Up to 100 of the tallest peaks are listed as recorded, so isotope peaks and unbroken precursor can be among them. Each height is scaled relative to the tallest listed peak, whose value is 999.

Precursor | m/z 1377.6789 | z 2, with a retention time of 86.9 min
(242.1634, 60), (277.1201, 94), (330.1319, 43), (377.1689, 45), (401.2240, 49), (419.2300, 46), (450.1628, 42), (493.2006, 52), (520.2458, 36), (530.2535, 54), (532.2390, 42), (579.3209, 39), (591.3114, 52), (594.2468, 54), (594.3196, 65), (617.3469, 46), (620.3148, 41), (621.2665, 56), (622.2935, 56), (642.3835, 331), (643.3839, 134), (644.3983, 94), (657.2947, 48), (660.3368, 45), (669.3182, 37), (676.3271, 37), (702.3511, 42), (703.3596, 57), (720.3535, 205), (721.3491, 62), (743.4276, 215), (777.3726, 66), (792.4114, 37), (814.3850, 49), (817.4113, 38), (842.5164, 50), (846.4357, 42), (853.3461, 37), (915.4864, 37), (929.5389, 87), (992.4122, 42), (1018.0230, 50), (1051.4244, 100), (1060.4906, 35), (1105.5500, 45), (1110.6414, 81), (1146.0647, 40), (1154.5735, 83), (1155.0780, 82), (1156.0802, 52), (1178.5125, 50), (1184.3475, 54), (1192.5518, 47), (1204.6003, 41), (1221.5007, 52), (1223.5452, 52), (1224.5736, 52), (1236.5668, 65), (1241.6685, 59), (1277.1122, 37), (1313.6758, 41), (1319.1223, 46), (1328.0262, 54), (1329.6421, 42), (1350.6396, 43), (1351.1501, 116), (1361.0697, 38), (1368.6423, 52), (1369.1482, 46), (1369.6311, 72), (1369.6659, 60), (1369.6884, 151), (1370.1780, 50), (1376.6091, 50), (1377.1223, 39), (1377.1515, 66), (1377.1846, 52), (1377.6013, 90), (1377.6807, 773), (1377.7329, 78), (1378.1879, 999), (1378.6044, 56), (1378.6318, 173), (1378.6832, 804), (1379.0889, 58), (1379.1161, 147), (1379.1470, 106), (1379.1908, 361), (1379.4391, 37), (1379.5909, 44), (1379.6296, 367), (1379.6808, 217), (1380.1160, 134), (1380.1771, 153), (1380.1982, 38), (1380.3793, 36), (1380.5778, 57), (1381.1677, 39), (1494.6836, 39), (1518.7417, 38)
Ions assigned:
ion	m/z
b2	277.1201
int(FAVT)	419.2300
b5-H2O	530.2535
y6	642.3835
y6 M+1	643.3839
b7-H2O	702.3511
b7	720.3535
y7	743.4276
b8	817.4113
y9	929.5389
y18 2+	1018.0230
b10	1060.4906
y21-NH3 2+	1146.0647
y21 2+	1154.5735
y21 2+ M+1	1155.0780
b11	1223.5452
y12-H2O	1313.6758
precursor 2+	1377.6807
precursor 2+ M+1	1378.1879
precursor 2+ M+2	1378.6832
Peptide call: EFAVTATPDQYSLC(+71.04)EVSVTPEGVIK
Chance of being right: 90%
Alternatives: n/a
PTMs: propionamide on C14
Formula: C122H192N28O42S
Monoisotopic mass: 2753.3470 Da
Explained intensity: 43%
Cleavages seen: 9 of 24
Protein match: Rap guanine nucleotide exchange factor 2 (RAPGEF2, Q9Y4G8)
Neutral mass: 2753.343 Da
Order not fixed by the main ion series: E1-F2, A3-V4, T5-T7, D9-Q10, S12-V16, S17-V18, P20-K25

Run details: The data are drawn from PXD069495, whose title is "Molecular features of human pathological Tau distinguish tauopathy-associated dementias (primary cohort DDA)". The sample originates from Homo sapiens. The protease here was trypsin. Measured on timsTOF Pro.